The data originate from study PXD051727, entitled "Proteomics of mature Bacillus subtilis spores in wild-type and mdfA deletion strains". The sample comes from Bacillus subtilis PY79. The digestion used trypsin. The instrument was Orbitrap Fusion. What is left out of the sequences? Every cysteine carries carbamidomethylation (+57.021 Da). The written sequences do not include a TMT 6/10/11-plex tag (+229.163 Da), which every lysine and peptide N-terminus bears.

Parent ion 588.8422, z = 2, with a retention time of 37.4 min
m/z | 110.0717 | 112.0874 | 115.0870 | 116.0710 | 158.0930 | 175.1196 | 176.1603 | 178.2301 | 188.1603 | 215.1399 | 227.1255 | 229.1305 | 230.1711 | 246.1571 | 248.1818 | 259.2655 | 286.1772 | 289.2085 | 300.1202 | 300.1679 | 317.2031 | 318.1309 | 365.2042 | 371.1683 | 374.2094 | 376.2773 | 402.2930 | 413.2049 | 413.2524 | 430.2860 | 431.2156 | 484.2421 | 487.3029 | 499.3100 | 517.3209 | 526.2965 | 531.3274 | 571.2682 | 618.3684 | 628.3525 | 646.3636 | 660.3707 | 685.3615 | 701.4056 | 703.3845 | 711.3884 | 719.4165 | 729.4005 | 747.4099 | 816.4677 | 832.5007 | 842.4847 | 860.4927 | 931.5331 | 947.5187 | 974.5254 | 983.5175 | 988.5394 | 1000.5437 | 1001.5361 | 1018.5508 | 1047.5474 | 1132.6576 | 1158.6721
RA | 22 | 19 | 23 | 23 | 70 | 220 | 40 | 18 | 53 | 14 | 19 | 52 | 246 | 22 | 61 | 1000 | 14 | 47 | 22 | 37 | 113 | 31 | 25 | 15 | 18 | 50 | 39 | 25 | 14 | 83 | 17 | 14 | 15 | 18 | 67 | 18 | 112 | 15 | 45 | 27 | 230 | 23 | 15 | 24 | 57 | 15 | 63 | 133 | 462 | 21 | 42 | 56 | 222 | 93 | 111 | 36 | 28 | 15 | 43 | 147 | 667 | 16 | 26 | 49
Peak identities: 112.09 (immonium R-17) | 158.09 (y1-17) | 175.12 (y1) | 215.14 (internal-TL) | 229.13 (y2-17) | 230.17 (intact tag) | 246.16 (y2) | 286.18 (internal-TLA) | 289.21 (a1) | 300.12 (internal-SET-18) | 300.17 (y3-17) | 317.20 (b1) | 318.13 (internal-SET) | 402.29 (a2) | 413.25 (y4-17) | 430.29 (b2) | 431.22 (internal-ISET) | 499.31 (b3-18) | 517.32 (b3) | 531.33 (y5) | 618.37 (a4) | 628.35 (b4-18) | 646.36 (b4) | 660.37 (y6) | 719.42 (a5) | 729.40 (b5-18) | 747.41 (b5) | 832.50 (a6) | 842.48 (b6-18) | 860.49 (b6) | 931.53 (b7)
Rank 1: SISETLAAR (99%)
Formula: C47[13C]4H90N13[15N]O17
Mass error: -1.2 ppm
Intensity explained: 49%
Bonds covered: 8 of 8
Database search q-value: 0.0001
Precursor neutral mass: 1175.670 Da
Residues whose order the peaks leave open: none